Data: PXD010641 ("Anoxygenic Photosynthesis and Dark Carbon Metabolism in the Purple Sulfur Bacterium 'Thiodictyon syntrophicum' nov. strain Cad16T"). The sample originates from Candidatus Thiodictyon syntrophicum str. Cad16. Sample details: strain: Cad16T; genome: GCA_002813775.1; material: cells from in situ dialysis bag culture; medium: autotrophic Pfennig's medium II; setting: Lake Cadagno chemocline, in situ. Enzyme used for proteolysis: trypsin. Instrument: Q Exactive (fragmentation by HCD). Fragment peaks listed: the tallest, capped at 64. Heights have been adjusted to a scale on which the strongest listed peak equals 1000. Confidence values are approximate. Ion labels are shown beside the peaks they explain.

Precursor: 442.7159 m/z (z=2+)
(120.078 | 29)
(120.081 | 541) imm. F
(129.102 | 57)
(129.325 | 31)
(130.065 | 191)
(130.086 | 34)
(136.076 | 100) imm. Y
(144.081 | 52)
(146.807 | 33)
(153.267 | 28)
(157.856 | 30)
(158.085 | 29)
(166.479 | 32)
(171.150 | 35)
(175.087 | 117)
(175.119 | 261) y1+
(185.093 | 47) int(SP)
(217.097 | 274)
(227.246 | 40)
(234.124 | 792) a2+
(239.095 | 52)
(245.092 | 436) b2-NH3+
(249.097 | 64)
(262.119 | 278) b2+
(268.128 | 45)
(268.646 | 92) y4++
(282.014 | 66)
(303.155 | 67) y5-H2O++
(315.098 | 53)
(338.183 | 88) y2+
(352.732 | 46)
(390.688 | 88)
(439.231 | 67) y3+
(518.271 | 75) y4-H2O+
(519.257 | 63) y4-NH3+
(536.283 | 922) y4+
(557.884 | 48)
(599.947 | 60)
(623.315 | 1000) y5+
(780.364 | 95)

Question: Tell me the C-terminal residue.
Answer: R = arginine.

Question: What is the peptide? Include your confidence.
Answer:
* NFSPTYR (confident)